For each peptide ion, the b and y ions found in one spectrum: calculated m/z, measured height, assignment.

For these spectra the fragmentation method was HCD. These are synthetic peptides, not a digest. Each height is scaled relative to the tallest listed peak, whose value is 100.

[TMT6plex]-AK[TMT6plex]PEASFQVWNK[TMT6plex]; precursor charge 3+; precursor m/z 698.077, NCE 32
BEGIN PEAKS
301.207   3 = b1
329.736   9 = b2++
338.703   2 = y3++
376.276   13 = y1
442.784   15 = b4++
478.302   9 = b5++
490.319   31 = y2
521.818   18 = b6++
595.353   23 = b7++
658.465   6 = b2
659.382   100 = b8++
676.398   58 = y3
708.916   51 = b9++
775.466   23 = y4
801.956   5 = b10++
858.977   4 = b11++
884.561   2 = b4
896.512   3 = y11++
903.525   8 = y5
955.598   2 = b5
1042.630   4 = b6
1050.593   3 = y6
1137.625   3 = y7
1189.698   4 = b7
1208.662   3 = y8
1317.757   4 = b8
1416.825   3 = b9
1434.758   3 = y10
END PEAKS

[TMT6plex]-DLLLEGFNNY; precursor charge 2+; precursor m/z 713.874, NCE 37
BEGIN PEAKS
182.081   5 = y1
296.124   4 = y2
345.197   18 = b1
410.167   1 = y3
458.281   41 = b2
571.365   100 = b3
684.449   63 = b4
813.492   47 = b5
870.513   60 = b6
1017.582   9 = b7
1131.625   5 = b8
END PEAKS

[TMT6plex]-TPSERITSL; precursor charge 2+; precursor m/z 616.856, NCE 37
BEGIN PEAKS
132.102   5 = y1
219.134   24 = y2
320.182   4 = y3
331.218   87 = b1
400.727   42 = b5++
451.751   4 = y8++
457.269   5 = b6++
507.793   13 = b7++
515.303   21 = b3
551.309   21 = b8++
589.367   20 = y5
644.345   22 = b4
718.409   2 = y6
805.441   6 = y7
902.494   100 = y8
END PEAKS

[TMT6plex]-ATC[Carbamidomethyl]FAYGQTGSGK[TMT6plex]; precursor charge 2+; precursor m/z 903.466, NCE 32
BEGIN PEAKS
301.207   51 = b1
376.276   54 = y1
402.255   31 = b2
433.297   31 = y2
520.329   19 = y3
562.286   43 = b3
577.351   47 = y4
678.398   56 = y5
709.354   53 = b4
780.391   85 = b5
806.457   18 = y6
863.478   100 = y7
943.455   57 = b6
1000.476   23 = b7
1026.542   68 = y8
1097.579   47 = y9
1128.535   30 = b8
1229.582   19 = b9
1244.647   22 = y10
1286.604   7 = b10
1373.636   10 = b11
1404.678   22 = y11
1430.657   10 = b12
1505.726   25 = y12
END PEAKS

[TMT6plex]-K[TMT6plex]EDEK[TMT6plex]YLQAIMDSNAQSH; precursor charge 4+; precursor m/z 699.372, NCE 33
BEGIN PEAKS
156.077   100 = y1
243.109   29 = y2
294.218   2 = b1++
358.739   2 = b2++
371.167   3 = y3
416.252   11 = b3++
439.938   2 = b5+++
442.204   3 = y4
480.774   2 = b4++
494.292   6 = b6+++
531.987   9 = b7+++
574.673   31 = b8+++
587.428   2 = b1
598.352   45 = b9+++
636.047   28 = b10+++
643.279   5 = y6
659.403   3 = b5++
679.727   8 = b11+++
718.069   23 = b12+++
740.934   3 = b6++
747.080   12 = b13+++
758.306   5 = y7
785.094   14 = b14+++
797.476   8 = b7++
808.773   11 = b15+++
831.498   3 = b3
851.459   6 = b16+++
861.506   12 = b8++
880.470   5 = b17+++
889.347   5 = y8
897.024   14 = b9++
953.566   8 = b10++
1002.431   2 = y9
1076.600   5 = b12++
1120.116   2 = b13++
1177.137   3 = b14++
1212.656   3 = b15++
END PEAKS

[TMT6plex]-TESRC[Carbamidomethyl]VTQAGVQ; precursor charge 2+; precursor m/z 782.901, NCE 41
BEGIN PEAKS
147.076   96 = y1
246.145   16 = y2
331.218   13 = b1
374.203   4 = y4
460.260   23 = b2
481.750   5 = b6++
502.262   4 = y5
509.759   3 = y9++
532.274   16 = b7++
547.292   10 = b3
596.303   60 = b8++
631.822   35 = b9++
660.332   100 = b10++
703.394   7 = b4
709.867   8 = b11++
863.424   3 = b5
1063.540   8 = b7
1105.542   11 = y10
1191.599   6 = b8
1262.636   5 = b9
1319.657   12 = b10
END PEAKS

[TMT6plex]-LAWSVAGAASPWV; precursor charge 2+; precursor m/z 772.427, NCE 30
BEGIN PEAKS
304.166   31 = y2
343.254   14 = b1
401.218   100 = y3
414.291   15 = b2
488.250   13 = y4
600.371   12 = b3
687.403   15 = b4
786.471   21 = b5
857.508   27 = b6
914.530   18 = b7
985.567   44 = b8
1056.604   50 = b9
1143.636   64 = b10
END PEAKS

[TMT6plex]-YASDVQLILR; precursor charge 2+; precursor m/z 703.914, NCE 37
BEGIN PEAKS
175.119   43 = y1
288.203   8 = y2
393.234   24 = b1
401.287   6 = y3
464.271   14 = b2
514.371   6 = y4
551.303   9 = b3
642.430   6 = y5
666.330   100 = b4
741.498   88 = y6
765.398   41 = b5
856.525   9 = y7
893.457   86 = b6
943.557   20 = y8
1006.541   50 = b7
1014.594   43 = y9
1119.625   17 = b8
1232.709   15 = b9
END PEAKS

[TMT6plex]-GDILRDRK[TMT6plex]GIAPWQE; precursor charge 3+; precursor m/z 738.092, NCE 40
BEGIN PEAKS
148.060   22 = y1
276.119   20 = y2
287.192   8 = b1
392.748   13 = b5++
402.219   100 = b2
450.261   36 = b6++
462.198   7 = y3
515.303   19 = b3
559.251   28 = y4
628.387   16 = b4
630.288   10 = y5
657.380   26 = y9++
714.893   8 = y10++
735.451   10 = b9++
784.488   13 = b5
827.512   11 = b11++
899.515   26 = b6
906.028   25 = y13++
963.542   11 = y14++
1313.753   9 = y9
END PEAKS